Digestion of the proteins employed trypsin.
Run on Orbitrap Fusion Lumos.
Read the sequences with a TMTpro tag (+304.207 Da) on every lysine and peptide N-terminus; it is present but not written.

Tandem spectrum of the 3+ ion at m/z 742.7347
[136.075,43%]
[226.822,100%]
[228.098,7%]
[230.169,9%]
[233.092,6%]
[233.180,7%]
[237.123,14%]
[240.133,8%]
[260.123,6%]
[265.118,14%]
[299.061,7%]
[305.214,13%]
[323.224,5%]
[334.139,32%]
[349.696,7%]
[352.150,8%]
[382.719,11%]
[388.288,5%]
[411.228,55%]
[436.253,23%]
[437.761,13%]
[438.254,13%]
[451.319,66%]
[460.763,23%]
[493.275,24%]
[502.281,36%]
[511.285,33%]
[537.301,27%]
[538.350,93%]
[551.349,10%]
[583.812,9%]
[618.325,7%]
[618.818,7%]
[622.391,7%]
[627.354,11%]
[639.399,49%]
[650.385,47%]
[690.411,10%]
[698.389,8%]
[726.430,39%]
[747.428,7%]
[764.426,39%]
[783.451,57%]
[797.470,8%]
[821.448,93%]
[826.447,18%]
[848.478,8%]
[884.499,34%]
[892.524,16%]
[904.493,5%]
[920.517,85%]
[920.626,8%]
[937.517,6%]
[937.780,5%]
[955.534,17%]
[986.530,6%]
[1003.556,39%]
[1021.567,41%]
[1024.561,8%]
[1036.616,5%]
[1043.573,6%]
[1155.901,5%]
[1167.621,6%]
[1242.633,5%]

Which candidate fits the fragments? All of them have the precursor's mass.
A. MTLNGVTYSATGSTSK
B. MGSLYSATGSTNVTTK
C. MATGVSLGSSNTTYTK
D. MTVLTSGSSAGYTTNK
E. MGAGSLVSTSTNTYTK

(A)
Series b and y, matched ions: 14 for A, 3 for B, 4 for C, 4 for D and 5 for E.

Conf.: 99%
Explained peaks: 136.075 [imm Y] | 237.123 [internal TY-28] | 260.123 [internal SAT] | 265.118 [internal TY] | 305.214 [whole tag] | 334.139 [internal TYS-18] | 352.150 [internal TYS] | 436.253 [b1] | 451.319 [y1] | 537.301 [b2] | 538.350 [y2] | 622.391 [a3] | 639.399 [y3] | 650.385 [b3] | 726.430 [y4] | 764.426 [b4] | 783.451 [y5] | 821.448 [b5] | 884.499 [y6] | 892.524 [a6] | 920.517 [b6] | 937.517 [y7-18] | 955.534 [y7] | 1003.556 [b7-18] | 1021.567 [b7] | 1024.561 [y8-18]